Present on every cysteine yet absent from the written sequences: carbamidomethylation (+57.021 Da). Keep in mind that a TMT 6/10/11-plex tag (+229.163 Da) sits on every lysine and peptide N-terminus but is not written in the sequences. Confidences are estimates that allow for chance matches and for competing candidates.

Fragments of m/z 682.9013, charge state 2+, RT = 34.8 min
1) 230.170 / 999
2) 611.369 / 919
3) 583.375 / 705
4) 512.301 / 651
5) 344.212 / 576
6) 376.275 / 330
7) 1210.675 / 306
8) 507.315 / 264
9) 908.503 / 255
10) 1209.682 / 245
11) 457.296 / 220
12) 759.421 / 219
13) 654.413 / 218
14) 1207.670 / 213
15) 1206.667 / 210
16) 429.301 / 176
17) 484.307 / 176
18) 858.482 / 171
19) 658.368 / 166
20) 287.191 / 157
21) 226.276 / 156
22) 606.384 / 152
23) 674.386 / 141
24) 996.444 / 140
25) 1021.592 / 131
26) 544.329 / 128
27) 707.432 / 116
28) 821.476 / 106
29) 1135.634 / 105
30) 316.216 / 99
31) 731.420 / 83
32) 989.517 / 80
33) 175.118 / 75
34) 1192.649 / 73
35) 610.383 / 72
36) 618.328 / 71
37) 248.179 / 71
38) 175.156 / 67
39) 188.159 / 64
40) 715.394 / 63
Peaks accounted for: 376.275 -> y1+, 507.315 -> y2+, 606.384 -> y3+, 707.432 -> y4+, 821.476 -> y5+, 908.503 -> y6+, 1021.592 -> y7+, 344.212 -> b1+, 457.296 -> b2+, 544.329 -> b3+, 658.368 -> b4+, 759.421 -> b5+, 858.482 -> b6+, 989.517 -> b7+, 316.216 -> a1+, 429.301 -> a2+, 731.420 -> a5+, 674.386 -> precursor-NH3++, 230.170 -> intact tag
Candidate: NISNTVMK 0.99
Modifications: only the fixed ones; Molecular formula: C53[13C]8H107N13[15N]2O17S; Calculated monoisotopic mass: 1363.7899 Da; Precursor mass error: -1.4 ppm; Explained intensity: 48%; Cleavages seen: 7 of 7; Protein match: Heat shock 70 kDa protein 14 (HSPA14, Q0VDF9); Protein's organism: Homo sapiens; Measured neutral mass: 1363.788 Da; Residues the ladder does not order: none

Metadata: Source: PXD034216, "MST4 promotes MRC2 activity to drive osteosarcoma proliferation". The biological material was derived from Homo sapiens. Recorded for this sample: strain: SaOS-2; material: osteosarcoma cells; tmt mix: MST4 overexpression and empty vector control, three replicates each. The enzyme used for digestion was trypsin. Spectra from Orbitrap Fusion, fragmentation method HCD.